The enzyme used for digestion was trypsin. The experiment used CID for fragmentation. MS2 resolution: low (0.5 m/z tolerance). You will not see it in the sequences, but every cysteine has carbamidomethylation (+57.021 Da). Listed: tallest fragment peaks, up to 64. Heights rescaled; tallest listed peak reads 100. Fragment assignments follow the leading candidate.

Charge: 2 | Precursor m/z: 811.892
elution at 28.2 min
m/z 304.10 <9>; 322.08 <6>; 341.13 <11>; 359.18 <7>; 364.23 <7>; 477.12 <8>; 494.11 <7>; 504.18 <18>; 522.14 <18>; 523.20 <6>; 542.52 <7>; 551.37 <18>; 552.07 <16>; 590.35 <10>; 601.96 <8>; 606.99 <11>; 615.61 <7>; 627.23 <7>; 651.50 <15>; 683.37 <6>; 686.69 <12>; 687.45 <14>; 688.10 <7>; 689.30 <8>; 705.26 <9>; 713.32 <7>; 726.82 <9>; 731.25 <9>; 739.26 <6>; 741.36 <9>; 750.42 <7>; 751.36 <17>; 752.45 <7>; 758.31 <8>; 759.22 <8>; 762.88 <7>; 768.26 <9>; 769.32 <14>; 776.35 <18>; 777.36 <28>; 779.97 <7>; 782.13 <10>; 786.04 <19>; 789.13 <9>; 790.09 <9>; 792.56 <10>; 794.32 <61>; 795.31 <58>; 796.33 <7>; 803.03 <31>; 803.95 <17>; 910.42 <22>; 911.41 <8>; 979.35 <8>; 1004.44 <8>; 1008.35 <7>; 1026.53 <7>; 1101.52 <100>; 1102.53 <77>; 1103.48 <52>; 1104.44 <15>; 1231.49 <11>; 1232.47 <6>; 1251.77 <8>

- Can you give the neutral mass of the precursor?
  A neutral mass of 1621.769 Da follows from (m/z − 1.00728) × 2.

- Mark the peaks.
  304.10 b(3)-H2O | 322.08 b(3) | 494.11 a(5) | 504.18 b(5)-H2O | 522.14 b(5) | 523.20 b(5) 13C | 551.37 y(10)++ | 590.35 y(5) | 651.50 y(12)++ | 689.30 y(6) | 777.36 a(8) | 803.03 precursor-H2O++ | 1004.44 y(9) | 1101.52 y(10) | 1102.53 y(10) 13C

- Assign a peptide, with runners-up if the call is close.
  YSAAEPGEEVSMKPK [99%]

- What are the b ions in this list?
  b3 and b5.

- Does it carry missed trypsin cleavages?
  None present.

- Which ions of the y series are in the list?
  y5, y6, y9, y10 and y12.

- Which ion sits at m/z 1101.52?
  Peak m/z 1101.52 -> y(10): the last 10 residues (PGEEVSMKPK), charge 1+.